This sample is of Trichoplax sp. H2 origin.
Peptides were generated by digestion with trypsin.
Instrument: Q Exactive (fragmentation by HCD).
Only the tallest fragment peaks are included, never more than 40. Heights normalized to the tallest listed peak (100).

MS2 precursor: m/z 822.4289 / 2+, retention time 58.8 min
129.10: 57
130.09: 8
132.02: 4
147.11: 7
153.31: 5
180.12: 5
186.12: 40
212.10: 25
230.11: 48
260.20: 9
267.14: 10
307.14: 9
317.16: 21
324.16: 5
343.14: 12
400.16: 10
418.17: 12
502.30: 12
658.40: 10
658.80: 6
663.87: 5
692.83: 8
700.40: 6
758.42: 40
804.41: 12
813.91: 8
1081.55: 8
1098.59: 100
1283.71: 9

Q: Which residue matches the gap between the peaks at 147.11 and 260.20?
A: The spacing of 113.09 matches leucine or isoleucine (L/I), whose residue mass is 113.08.

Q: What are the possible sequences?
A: GATMGKPTNQGVNQLK (99%)

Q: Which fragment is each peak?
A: 129.10 [y1-H2O], 130.09 [y1-NH3], 147.11 [y1], 186.12 [GK internal], 212.10 [b3-H2O], 230.11 [b3], 260.20 [y2], 317.16 [MGK internal], 343.14 [b4-H2O], 400.16 [b5-H2O], 418.17 [b5], 502.30 [y4], 658.40 [y6], 692.83 [b14^2], 813.91 [precursor-NH3^2], 1081.55 [y10-NH3], 1098.59 [y10], 1283.71 [y12]

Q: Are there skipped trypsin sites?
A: Zero missed sites.

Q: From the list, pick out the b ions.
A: b3, b5 and b14.

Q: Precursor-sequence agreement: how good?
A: The computed m/z is 822.4303; the error is therefore -1.7 ppm.